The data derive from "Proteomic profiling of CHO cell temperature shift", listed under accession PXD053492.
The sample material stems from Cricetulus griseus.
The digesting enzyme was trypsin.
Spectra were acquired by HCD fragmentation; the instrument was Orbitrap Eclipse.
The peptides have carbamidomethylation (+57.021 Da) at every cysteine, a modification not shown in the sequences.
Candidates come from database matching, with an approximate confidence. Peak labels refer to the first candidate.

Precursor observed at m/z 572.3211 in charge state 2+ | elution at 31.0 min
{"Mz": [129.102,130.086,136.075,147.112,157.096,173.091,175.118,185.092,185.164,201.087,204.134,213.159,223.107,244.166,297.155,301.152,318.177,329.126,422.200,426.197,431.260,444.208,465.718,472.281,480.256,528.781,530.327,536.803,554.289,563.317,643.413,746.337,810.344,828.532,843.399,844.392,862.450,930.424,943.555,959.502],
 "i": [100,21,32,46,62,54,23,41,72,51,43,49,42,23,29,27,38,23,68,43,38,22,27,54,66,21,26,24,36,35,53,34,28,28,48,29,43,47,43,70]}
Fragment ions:
mz,ion
147.112,y1 +K
244.166,y2 +P
530.327,y5 +KGT
643.413,y6 +L
444.208,b4
129.102,y1-H2O
130.086,y1-NH3
426.197,b4-H2O
563.317,precursor-H2O 2+
Top hit: KEEGGLKGTPK
Chance of being right: 80%
Lower-ranked matches: anything else (20%)